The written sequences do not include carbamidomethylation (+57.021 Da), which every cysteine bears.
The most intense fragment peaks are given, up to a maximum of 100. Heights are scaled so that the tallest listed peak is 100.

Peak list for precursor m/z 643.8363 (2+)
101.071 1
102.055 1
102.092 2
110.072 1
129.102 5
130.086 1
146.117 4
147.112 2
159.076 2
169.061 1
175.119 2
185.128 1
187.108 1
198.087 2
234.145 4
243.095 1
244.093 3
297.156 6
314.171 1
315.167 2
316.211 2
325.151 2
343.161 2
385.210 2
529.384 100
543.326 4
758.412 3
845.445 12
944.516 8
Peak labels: {"y1 +R": 175.119, "y5": 543.326, "y7 +SQ": 758.412, "y8 +S": 845.445, "y9 +V": 944.516, "b3 +EGG": 244.093, "b4 +V": 343.161, "b2-H2O": 169.061, "b4-H2O": 325.151, "a1": 102.055, "a2": 159.076, "a4": 315.167, "imm. Q": 101.071}
Best candidate: EGGVVSSQPTAVR - 0.99
Mods: none; Mass error: -3.6 ppm; Share of listed intensity explained: 24%; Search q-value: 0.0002; Protein match: Synaptosomal-associated protein (snap23.1, A0A8M2B5L7); Species: Danio rerio

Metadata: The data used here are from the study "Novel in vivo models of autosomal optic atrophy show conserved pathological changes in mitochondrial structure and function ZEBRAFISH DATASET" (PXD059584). The biological source of the sample is Danio rerio. Sample conditions: material: larval heads. The digesting enzyme was trypsin. MS used: Q Exactive. Fragment peaks have been charge-reduced to 1+ wherever their charge could be determined.